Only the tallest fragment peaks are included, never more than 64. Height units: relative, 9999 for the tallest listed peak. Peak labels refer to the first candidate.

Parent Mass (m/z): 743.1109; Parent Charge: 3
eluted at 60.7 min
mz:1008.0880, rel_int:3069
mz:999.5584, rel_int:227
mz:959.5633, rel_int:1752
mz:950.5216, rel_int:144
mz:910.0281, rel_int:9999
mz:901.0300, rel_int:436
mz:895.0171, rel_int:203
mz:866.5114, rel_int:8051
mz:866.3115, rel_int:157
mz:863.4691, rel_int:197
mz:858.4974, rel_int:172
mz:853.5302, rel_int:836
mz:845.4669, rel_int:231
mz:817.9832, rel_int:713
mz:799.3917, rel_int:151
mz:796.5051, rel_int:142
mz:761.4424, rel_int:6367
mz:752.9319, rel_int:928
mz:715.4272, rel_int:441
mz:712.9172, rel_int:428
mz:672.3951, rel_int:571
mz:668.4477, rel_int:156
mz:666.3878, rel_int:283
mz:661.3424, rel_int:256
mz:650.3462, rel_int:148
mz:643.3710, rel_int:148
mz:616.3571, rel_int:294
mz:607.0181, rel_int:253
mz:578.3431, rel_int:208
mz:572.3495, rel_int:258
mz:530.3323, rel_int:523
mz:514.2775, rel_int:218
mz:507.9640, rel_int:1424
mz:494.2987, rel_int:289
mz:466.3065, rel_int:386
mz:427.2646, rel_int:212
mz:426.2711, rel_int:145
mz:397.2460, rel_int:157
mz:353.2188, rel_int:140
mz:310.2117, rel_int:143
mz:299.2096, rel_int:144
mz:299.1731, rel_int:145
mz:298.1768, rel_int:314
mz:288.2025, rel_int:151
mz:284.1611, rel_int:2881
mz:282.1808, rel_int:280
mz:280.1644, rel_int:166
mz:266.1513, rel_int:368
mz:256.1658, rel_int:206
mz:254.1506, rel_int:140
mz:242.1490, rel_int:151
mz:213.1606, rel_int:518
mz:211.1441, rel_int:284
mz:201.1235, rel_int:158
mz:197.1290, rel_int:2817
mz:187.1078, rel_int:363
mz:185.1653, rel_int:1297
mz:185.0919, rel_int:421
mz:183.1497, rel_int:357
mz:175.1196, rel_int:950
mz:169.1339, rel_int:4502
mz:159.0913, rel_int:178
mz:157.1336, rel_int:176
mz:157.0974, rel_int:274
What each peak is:
mz,ion
175.1196,y1 +R
288.2025,y2 +L
530.3323,y4 +EI
712.9172,y12^2
761.4424,y13^2 +P
817.9832,y14^2 +L
866.5114,y15^2 +P
910.0281,y16^2 +S
959.5633,y17^2 +V
1008.0880,y18^2 +P
672.3951,y18^3
213.1606,b2 +LV
310.2117,b3 +P
752.9319,y13-NH3^2
901.0300,y16-H2O^2
185.1653,a2
157.0974,int(SP-CO)
169.1339,int(VP-CO)
183.1497,int(PL-CO)
185.0919,int(SP)
187.1078,int(VS)
197.1290,int(VP)
201.1235,int(LS)
211.1441,int(PL)
256.1658,int(K[Propionyl]A)
266.1513,int(PVS-H2O)
280.1644,int(SPL-H2O)
282.1808,int(PK[Propionyl])
284.1611,int(PVS)
298.1768,int(SPL)
353.2188,int(PK[Propionyl]A)
397.2460,int(VSPL)
494.2987,int(PVSPL)
Top hit: LVPVSPLPPK[Propionyl]AALSRDEILR, 0.80

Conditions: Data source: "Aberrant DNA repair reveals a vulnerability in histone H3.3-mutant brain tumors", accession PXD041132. The sample material stems from Homo sapiens. Sample details: strain: U2OS; material: cells (histone gel bands from total extract). Digest: trypsin. Instrument = Q Exactive HF; fragmentation = HCD.